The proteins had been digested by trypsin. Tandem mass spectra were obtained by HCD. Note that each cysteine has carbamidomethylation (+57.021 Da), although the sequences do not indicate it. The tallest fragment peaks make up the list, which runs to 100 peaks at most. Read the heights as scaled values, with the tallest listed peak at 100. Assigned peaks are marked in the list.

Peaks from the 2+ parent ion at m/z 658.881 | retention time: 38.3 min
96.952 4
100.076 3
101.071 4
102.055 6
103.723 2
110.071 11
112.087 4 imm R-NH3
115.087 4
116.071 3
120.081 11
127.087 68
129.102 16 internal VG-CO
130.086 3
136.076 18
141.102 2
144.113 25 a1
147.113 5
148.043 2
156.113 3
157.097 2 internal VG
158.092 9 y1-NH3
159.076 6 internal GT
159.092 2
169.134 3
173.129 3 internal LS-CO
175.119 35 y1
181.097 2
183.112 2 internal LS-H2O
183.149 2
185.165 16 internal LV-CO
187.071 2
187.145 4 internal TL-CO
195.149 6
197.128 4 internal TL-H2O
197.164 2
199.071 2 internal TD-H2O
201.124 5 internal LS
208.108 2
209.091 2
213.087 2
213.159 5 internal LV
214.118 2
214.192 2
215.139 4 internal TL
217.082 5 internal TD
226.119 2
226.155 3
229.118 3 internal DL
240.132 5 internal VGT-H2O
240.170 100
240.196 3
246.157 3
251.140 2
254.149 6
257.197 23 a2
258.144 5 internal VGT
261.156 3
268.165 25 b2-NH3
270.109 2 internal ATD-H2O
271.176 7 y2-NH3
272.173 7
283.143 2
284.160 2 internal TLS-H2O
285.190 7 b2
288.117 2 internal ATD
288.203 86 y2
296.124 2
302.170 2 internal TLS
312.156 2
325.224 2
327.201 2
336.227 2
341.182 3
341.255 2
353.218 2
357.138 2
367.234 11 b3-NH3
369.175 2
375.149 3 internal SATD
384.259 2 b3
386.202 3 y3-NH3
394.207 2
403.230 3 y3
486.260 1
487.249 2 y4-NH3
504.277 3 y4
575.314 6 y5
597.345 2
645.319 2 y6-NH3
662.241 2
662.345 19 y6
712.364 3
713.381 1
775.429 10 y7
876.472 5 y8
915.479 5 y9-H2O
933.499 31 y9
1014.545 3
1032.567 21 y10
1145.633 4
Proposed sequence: [Carbamyl]-KLVGTLSATDLR
Chance of being right: 40%
Runners-up: K[Carbamyl]LVGTLSATDLR (prob. 35%); anything else (prob. 25%)
The fragments leave the site open.
Measured neutral mass: 1315.747 Da